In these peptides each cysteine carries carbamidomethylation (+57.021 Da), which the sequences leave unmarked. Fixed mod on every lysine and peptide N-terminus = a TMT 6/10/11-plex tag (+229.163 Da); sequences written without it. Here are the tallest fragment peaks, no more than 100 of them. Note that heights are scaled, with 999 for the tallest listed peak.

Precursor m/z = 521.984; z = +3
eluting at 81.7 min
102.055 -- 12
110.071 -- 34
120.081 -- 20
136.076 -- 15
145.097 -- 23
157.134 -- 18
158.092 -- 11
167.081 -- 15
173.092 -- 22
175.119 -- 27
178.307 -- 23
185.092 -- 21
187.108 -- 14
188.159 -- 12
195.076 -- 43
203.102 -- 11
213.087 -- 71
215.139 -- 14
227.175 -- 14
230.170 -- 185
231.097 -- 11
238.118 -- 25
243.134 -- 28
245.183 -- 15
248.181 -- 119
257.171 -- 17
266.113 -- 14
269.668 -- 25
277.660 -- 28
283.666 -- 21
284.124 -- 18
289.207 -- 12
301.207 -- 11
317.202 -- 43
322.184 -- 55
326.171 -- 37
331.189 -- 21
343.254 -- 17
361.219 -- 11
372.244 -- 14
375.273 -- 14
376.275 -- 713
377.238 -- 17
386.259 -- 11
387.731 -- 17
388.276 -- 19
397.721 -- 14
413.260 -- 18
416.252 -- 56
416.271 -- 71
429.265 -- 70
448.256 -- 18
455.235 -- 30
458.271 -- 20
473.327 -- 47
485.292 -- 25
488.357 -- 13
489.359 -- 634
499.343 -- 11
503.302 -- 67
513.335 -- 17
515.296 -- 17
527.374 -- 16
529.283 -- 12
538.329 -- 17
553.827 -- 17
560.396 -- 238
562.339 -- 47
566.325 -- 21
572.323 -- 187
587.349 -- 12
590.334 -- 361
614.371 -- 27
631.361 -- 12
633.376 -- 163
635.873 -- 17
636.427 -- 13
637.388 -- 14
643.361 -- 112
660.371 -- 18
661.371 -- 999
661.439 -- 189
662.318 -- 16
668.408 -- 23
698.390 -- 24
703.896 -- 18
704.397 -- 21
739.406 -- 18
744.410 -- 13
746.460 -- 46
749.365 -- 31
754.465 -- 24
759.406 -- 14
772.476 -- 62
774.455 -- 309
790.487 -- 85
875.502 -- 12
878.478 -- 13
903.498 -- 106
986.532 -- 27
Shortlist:
1. SVSSAIETAIK | high
PTMs: only the fixed ones | Monoisotopic mass: 1562.9285 Da | Intensity explained: 77% | Taxon: Mus musculus | Residues the ladder does not order: none
Peaks accounted for:
mz,ion
661.37,b5
376.28,y1
489.36,y2
590.33,b4
774.46,b6
560.40,y3
661.44,y4
572.32,b4-H2O
230.17,tag ion
633.38,a5
643.36,b5-H2O
903.50,b7
790.49,y5
213.09,int. ET-H2O
416.27,b2
503.30,b3
772.48,y5-H2O
562.34,a4
746.46,a6
317.20,b1
243.13,int. IE
986.53,b8-H2O
485.29,b3-H2O
145.10,int. TA-CO
173.09,int. TA
566.33,y9-NH3++
388.28,a2
245.18,y2++
187.11,int. VS
215.14,int. IE-CO
102.06,imm E
289.21,a1
875.50,a7
203.10,int. ET-CO
231.10,int. ET

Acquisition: The sample derives from Mus musculus. Recorded for this sample: material: jejunal tissue. The peptides result from digestion with trypsin. Fragmentation by HCD; spectra measured on Orbitrap Fusion Lumos.